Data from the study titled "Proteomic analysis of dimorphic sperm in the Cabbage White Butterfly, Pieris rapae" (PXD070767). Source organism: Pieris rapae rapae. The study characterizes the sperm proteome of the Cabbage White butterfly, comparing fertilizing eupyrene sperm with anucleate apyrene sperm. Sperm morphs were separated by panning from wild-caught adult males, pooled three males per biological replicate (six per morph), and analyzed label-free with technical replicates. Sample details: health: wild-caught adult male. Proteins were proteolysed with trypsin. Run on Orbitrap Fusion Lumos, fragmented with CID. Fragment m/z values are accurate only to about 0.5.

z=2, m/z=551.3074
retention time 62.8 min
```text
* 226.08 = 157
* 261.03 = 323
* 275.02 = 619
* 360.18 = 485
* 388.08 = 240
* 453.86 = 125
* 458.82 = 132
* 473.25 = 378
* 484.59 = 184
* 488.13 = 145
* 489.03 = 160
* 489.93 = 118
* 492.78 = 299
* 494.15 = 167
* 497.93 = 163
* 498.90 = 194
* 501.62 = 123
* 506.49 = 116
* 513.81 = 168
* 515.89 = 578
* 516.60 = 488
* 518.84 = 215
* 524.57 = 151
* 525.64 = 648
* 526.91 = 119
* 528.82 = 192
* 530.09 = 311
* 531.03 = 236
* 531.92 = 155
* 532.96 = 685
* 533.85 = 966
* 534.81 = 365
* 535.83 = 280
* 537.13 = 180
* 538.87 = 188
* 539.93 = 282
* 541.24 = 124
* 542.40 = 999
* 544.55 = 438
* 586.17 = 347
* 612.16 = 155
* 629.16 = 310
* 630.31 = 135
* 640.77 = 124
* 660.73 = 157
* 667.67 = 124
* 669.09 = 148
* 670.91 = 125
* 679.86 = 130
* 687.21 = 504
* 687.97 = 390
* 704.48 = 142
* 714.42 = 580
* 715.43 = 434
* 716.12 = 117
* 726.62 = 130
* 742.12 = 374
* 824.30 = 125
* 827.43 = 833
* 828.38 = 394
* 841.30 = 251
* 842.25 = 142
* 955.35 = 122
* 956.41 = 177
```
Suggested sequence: NC[+57.0215]LQLLVNK (confidence 99%)
Mods: carbamidomethylation on C2
Calculated monoisotopic mass: 1100.6012 Da
Share of listed intensity explained: 38%
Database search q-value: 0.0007
Measured neutral mass: 1100.600 Da
Ion assignments: [(261.03, "y2"), (275.02, "b2"), (360.18, "y3"), (388.08, "b3"), (473.25, "y4"), (494.15, "y8^2"), (542.40, "precursor-H2O^2"), (586.17, "y5"), (612.16, "b5-NH3"), (629.16, "b5"), (630.31, "b5 isotope"), (714.42, "y6"), (742.12, "b6"), (824.30, "b7-NH3"), (827.43, "y7"), (828.38, "y7 isotope"), (841.30, "b7"), (842.25, "b7 isotope"), (955.35, "b8")]